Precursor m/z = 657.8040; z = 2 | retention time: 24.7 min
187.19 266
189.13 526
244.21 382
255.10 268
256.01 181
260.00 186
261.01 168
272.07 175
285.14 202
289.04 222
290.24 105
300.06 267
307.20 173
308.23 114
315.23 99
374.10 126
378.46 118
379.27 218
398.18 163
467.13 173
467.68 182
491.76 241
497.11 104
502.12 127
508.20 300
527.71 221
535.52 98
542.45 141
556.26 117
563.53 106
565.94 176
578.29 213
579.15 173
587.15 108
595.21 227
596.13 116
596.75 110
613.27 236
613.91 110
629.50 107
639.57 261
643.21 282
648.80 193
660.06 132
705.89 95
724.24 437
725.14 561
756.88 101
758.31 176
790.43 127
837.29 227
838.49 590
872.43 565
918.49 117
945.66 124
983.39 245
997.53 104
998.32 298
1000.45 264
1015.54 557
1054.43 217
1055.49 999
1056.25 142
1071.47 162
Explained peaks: {"y3": 379.27, "y4": 542.45, "y6": 758.31, "y7": 872.43, "y8": 1000.45, "y9": 1071.47, "b2": 187.19, "b3": 244.21, "b4": 315.23, "b9-H2O": 918.49, "precursor-H2O 2+": 648.80}
Interpretation: SVGAQNDTYTMK
Certainty: 99%
Elemental formula: C54H87N15O21S | Precursor mass error: +1.0 ppm | Backbone bonds with an ion: 7 of 11 | From protein: E3 ubiquitin-protein ligase Mdm2 (Mdm2, P23804) | Location: 40-51 | Species: Mus musculus | Observed mass: 1313.593 Da | Residues the ladder does not order: S1-V2, D7-T8, T10-K12

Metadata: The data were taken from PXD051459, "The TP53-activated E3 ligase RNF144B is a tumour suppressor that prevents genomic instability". The sample under study is from Mus musculus. Recorded for this sample: material: oncogene-expressing (E1A, HRas G12V) mouse embryonic fibroblasts; genotype: Rnf144b knockdown (shRNA); medium: DMEM with 10% FBS. The proteins had been digested by trypsin. Instrument: Orbitrap Eclipse (fragmentation by HCD). Fragment masses are of low resolution, good to about 0.5 m/z.